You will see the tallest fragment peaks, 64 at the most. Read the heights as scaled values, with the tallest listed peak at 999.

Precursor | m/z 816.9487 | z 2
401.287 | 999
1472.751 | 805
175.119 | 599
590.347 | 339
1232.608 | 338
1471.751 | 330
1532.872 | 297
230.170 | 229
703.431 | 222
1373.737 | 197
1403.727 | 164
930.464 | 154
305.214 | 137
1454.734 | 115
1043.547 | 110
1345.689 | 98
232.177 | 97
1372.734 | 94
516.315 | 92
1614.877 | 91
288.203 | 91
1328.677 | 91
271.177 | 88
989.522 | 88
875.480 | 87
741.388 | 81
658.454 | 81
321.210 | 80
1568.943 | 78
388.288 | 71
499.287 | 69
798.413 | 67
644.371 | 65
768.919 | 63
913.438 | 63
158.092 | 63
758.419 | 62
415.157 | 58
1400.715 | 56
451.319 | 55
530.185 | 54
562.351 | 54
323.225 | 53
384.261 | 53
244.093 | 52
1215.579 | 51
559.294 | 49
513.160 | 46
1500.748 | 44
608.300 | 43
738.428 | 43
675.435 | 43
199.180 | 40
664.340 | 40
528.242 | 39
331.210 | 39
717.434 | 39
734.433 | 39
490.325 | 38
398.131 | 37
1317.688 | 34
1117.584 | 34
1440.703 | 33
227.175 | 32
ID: [TMTpro]-GK[Succinyl]LDGNQDLIR
ID confidence: fairly high
Formula: C63[13C]7H118N18[15N]2O24 | Monoisotopic mass: 1631.8803 Da | Precursor error: +1.5 ppm | Taxon: Mus musculus | Measured neutral mass: 1631.883 Da | Residues whose order the peaks leave open: G1-K2, D4-G5
Annotated peaks: 158.092 [y1-NH3], 175.119 [y1], 199.180 [int(LI-CO)], 227.175 [int(LI)], 244.093 [int(QD)], 271.177 [y2-NH3], 288.203 [y2], 305.214 [intact tag], 384.261 [y3-NH3], 401.287 [y3], 415.157 [int(DGNQ)], 499.287 [y4-NH3], 516.315 [y4], 559.294 [b7++], 562.351 [a2], 590.347 [b2], 608.300 [b8-NH3++], 644.371 [y5], 664.340 [b9-H2O++], 675.435 [a3], 703.431 [b3], 741.388 [y6-NH3], 758.419 [y6], 798.413 [y7-NH3], 875.480 [b5], 913.438 [y8-NH3], 930.464 [y8], 989.522 [b6], 1043.547 [y9], 1117.584 [b7], 1215.579 [b8-NH3], 1232.608 [b8], 1328.677 [b9-NH3], 1345.689 [b9]

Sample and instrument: Species sampled: Mus musculus. Proteomic atlas of aging across eight mouse tissues (aorta, brain, heart, kidney, liver, lung, gastrocnemius muscle, abdominal skin) from male mice aged 6, 15, 24 and 30 months, with 4 biological replicates per age. Whole-tissue lysates and, for five tissues, a low-soluble protein-enriched fraction were analysed with TMT16plex labelling, so each multiplexed run combines all ages. Experimental condition: strain: C57BL/6J; genotype: wild type; mixed in run: ages 6, 15, 24 and 30 months. The peptides result from digestion with trypsin. Instrument: Orbitrap Fusion Lumos.